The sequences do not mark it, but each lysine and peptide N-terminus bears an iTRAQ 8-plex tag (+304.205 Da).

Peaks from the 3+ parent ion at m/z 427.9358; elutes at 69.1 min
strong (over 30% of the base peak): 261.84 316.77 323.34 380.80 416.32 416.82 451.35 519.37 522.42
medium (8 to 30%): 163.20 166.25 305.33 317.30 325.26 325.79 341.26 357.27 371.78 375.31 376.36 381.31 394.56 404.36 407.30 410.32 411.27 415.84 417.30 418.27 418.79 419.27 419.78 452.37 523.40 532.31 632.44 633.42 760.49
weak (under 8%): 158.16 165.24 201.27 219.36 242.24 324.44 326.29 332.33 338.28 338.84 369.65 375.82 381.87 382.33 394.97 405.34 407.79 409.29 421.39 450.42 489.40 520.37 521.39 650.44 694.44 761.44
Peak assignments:
451.35: y1+ +K
522.42: y2+ +A
261.84: y2++
650.44: y4+ +AG
325.79: y4++
404.36: b1+ +V
519.37: b2+ +D
632.44: b3+ +L
760.49: b5+ +AG
380.80: b5++
416.32: b6++ +A
371.78: b5-H2O++
407.30: b6-H2O++
316.77: b3++ or y4-H2O++
405.34: b1+ M+1
452.37: y1+ M+1
520.37: b2+ M+1
523.40: y2+ M+1
761.44: b5+ M+1
Best match: VDLAGAK (confidence 0.50) / DVLGAAK (confidence 0.10)
The evidence is split between these peptides.
Neutral mass: 1280.786 Da

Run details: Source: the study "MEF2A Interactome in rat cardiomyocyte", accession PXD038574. Species: Rattus norvegicus. Recorded for this sample: strain: Sprague Dawley; material: primary neonatal cardiomyocytes; treatment: anti-Flag immunoprecipitation; medium: DMEM/F12 with 10% fetal bovine serum; mixed conditions: 3 Flag-MEF2A transfected and 3 non-transfected control IPs. The digesting enzyme was trypsin. The peptide ions were fragmented by CID; the mass spectrometer was Orbitrap Fusion. Fragment masses are of low resolution, good to about 0.5 m/z.